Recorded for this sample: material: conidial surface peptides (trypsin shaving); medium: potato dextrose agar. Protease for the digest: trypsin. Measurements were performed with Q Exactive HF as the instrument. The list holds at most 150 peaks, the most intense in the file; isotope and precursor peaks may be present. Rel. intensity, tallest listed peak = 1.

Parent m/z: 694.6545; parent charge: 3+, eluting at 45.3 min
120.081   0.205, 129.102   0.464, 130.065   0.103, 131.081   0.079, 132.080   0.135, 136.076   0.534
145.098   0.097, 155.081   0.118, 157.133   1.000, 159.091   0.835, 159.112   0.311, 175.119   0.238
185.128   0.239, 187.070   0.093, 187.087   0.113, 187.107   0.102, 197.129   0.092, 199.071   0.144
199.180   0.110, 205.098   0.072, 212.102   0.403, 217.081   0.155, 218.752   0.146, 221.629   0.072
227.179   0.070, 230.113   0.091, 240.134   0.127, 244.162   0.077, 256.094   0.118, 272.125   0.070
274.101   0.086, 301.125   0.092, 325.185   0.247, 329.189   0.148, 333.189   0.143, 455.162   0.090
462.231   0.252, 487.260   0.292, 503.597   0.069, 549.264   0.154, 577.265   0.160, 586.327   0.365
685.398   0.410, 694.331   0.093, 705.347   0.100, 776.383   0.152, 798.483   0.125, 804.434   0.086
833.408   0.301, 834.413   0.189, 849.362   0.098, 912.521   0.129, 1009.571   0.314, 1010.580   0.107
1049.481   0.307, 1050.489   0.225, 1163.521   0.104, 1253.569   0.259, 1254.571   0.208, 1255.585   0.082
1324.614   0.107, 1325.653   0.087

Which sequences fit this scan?
AIGGWGDTAGFSEGAKDEASR
Match probability: 99%

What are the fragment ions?
120.08	immonium F
157.13	a2
159.09	immonium W
175.12	y1
185.13	b2
212.10	int TAG-H2O
230.11	int TAG
256.09	int GDT-H2O
274.10	int GDT
333.19	y3
462.23	y4
577.27	y5
705.35	y6
776.38	y7
833.41	y8
834.41	y8 iso1
1049.48	y10
1050.49	y10 iso1
1253.57	y12
1254.57	y12 iso1
1255.59	y12 iso2
1324.61	y13